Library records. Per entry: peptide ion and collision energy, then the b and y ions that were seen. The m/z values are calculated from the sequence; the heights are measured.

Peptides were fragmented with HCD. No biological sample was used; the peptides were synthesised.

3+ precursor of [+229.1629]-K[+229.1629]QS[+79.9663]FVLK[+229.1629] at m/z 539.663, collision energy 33
294.218	390	b1(2+)
294.718	90	y3(2+)
358.247	619	b2(2+)
376.276	569	y1
441.746	150	b3(2+)
489.360	999	y2
564.815	470	b5(2+)
587.428	90	b1
588.428	370	y3
621.357	160	b6(2+)
735.497	539	y4
902.495	50	y5

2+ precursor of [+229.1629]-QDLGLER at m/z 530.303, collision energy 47
175.119	999	y1
304.162	70	y2
358.229	220	b1
417.246	30	y3
473.256	689	b2
474.267	190	y4
586.340	140	b3
587.351	480	y5
643.361	470	b4
702.378	50	y6
756.445	60	b5

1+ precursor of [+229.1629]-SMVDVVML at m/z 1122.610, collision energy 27
317.202	50	b1
448.243	130	b2
547.311	210	b3
662.338	749	b4
761.406	699	b5
860.475	999	b6
991.515	460	b7

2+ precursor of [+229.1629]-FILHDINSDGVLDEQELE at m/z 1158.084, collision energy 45
148.060	70	y1
261.145	28	y2
377.239	788	b1
490.323	929	b2
603.407	999	b3
642.843	70	b9(2+)
671.354	70	b10(2+)
740.466	127	b4
855.493	352	b5
968.577	28	b6
1082.620	14	b7

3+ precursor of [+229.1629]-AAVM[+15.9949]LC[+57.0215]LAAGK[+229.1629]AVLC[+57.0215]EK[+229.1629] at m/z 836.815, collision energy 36
301.207	330	b1
372.244	470	b2
376.276	360	y1
471.313	460	b3
505.318	140	y2
618.348	140	b4
653.402	80	y7(2+)
665.349	330	y3
681.913	260	y8(2+)
717.431	250	y9(2+)
731.432	90	b5
752.950	220	y10(2+)
778.433	460	y4
780.954	150	b11(2+)
809.492	220	y11(2+)
816.472	999	b12(2+)
866.007	130	b13(2+)
877.501	220	y5
889.507	220	y12(2+)
891.463	70	b6
922.549	60	b14(2+)
946.049	240	y13(2+)
948.539	300	y6
1002.564	40	b15(2+)
1004.547	50	b7
1019.567	70	y14(2+)
1067.085	50	b16(2+)
1069.101	40	y15(2+)
1075.584	70	b8
1104.620	40	y16(2+)
1146.621	230	b9
1203.643	20	b10
1305.797	30	y7
1362.818	140	y8
1433.855	110	y9
1504.892	80	y10
1617.976	20	y11
1778.007	20	y12

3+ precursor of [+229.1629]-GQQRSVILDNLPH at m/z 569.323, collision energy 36
156.077	290	y1
253.130	480	y2
350.209	30	b4(2+)
393.725	10	b5(2+)
415.250	10	b2
443.259	40	b6(2+)
480.257	10	y4
499.801	110	b7(2+)
556.343	70	b8(2+)
613.856	779	b9(2+)
670.878	999	b10(2+)
727.420	140	b11(2+)
1226.705	20	b9
1340.748	30	b10

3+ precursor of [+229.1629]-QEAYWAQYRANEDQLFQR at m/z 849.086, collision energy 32
175.119	500	y1
691.389	999	y5
721.372	500	b4
927.934	999	b13(2+)
991.963	250	b14(2+)

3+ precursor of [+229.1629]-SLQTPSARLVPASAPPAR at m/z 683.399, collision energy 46
175.119	999	y1
246.156	30	y2
317.202	500	b1
343.209	120	y3
383.714	20	y8(2+)
430.286	400	b2
440.262	569	y4
511.299	130	y5
535.811	270	b8(2+)
558.345	629	b3
592.353	100	b9(2+)
598.331	150	y6
603.359	20	y12(2+)
641.888	170	b10(2+)
659.393	579	b4
669.368	130	y7
690.414	40	b11(2+)
695.402	50	y14(2+)
725.933	140	b12(2+)
756.445	40	b5
766.421	749	y8
769.449	210	b13(2+)
804.967	40	b14(2+)
843.477	70	b6
865.489	120	y9
866.497	80	y17(2+)
914.514	80	b7
978.573	90	y10

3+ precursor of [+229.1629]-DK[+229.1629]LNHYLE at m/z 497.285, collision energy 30
148.060	50	y1
261.145	90	y2
408.273	10	b3(2+)
424.208	10	y3
465.295	320	b4(2+)
533.824	999	b5(2+)
615.356	170	b6(2+)
671.898	10	b7(2+)

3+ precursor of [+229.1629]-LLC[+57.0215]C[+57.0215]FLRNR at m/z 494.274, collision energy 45
175.119	390	y1
279.677	20	y4(2+)
289.162	180	y2
343.254	999	b1
353.211	20	y5(2+)
433.227	20	y6(2+)
445.263	10	y3
456.338	659	b2
513.242	40	y7(2+)
558.347	20	y4
569.784	60	y8(2+)
616.369	240	b3
705.415	10	y5
776.400	80	b4
865.446	20	y6
923.468	20	b5
1025.477	20	y7

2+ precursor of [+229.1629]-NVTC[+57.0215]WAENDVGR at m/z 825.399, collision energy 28
175.119	210	y1
232.140	50	y2
331.209	999	y3
344.213	310	b1
443.282	290	b2
544.329	140	b3
560.279	160	y5
689.321	50	y6
704.360	180	b4
760.358	120	y7
890.439	190	b5
946.438	90	y8
961.476	190	b6
1090.519	200	b7
1106.468	130	y9
1207.516	270	y10
1306.584	140	y11
1319.589	579	b9
1475.679	90	b11

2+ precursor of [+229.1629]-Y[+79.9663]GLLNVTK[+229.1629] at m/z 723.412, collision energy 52
376.276	450	y1
473.200	669	b1
477.323	240	y2
530.221	999	b2
576.392	80	y3
643.305	569	b3
690.435	60	y4
756.389	140	b4
870.432	210	b5